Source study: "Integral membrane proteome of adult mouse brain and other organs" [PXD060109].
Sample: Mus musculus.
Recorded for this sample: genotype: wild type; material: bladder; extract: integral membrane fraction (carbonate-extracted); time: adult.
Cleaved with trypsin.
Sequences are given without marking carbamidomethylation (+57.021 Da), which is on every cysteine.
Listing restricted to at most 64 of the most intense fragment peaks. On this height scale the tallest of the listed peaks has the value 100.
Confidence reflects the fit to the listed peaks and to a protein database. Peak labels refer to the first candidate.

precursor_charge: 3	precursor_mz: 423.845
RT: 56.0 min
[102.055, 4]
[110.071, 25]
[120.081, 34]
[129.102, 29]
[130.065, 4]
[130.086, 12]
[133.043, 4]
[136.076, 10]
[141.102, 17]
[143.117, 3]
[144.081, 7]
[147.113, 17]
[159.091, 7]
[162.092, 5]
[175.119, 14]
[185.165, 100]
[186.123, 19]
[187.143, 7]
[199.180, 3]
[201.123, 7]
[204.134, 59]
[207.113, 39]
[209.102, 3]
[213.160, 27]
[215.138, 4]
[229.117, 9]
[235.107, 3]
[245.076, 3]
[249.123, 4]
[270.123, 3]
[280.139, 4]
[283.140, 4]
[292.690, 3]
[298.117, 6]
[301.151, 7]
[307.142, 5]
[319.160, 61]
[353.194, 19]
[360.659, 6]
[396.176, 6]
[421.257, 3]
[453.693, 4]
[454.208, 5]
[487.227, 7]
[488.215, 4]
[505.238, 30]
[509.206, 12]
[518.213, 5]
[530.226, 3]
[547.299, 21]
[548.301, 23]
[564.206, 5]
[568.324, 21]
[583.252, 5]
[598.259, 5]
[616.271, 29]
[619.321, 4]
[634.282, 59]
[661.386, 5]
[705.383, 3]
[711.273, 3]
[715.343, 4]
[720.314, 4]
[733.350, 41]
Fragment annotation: 147.113 -> y1+; 307.142 -> y2+; 454.208 -> y3+; 583.252 -> y4+; 720.314 -> y5+; 360.659 -> y5++; 396.176 -> y6++; 453.693 -> y7++; 518.213 -> y8++; 235.107 -> b2+; 129.102 -> y1-H2O+; 130.086 -> y1-NH3+; 509.206 -> y8-H2O++; 207.113 -> a2+; 102.055 -> Imm-E; 110.071 -> Imm-H; 120.081 -> Imm-F; 133.043 -> Imm-C(cam)
Sequence: SFEDAHEFCK
How sure: 99%
Modified residues: only the fixed ones
Elemental formula: C55H76N14O19S
Theoretical neutral mass: 1268.5132 Da
Share of listed intensity explained: 24%
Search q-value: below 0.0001
Protein: Secretory phospholipase A2 receptor (Pla2r1, Q62028)
Location: 1271-1280
Protein's organism: Mus musculus
Precursor neutral mass: 1268.513 Da
Residues the ladder does not order: S1-F2